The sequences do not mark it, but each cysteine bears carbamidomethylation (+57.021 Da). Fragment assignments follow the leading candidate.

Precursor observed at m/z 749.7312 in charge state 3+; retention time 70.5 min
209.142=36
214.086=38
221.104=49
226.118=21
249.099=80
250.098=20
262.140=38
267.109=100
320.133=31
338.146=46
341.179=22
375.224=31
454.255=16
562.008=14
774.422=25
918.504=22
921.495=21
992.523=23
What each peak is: y2 +DK at 262.140, y3 +L at 375.224, y8 at 921.495, b2 +EH at 267.109, b3 +A at 338.146, b2-H2O at 249.099, b3-H2O at 320.133, int. PDK at 341.179
Peptide call: EHAPDKIVLDHAFGQTILDK, strong, 90%
Modifications: none
Molecular formula: C101H159N27O31
Calculated mass: 2246.1695 Da
Error: +1.0 ppm
Matched intensity: 58%
Organism: Streptococcus pneumoniae
Neutral mass: 2246.172 Da

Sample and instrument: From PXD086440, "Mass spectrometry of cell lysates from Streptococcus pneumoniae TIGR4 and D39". Species in the dataset: Streptococcus pneumoniae TIGR4 and Streptococcus pneumoniae D39. Experimental condition: strain: TIGR4; genotype: wild type; material: cell lysate; extract: size-exclusion fractions 4-5, >10 kDa, SDS-PAGE band. Protein digestion was performed with trypsin. The experiment used Q Exactive HF as its mass spectrometer.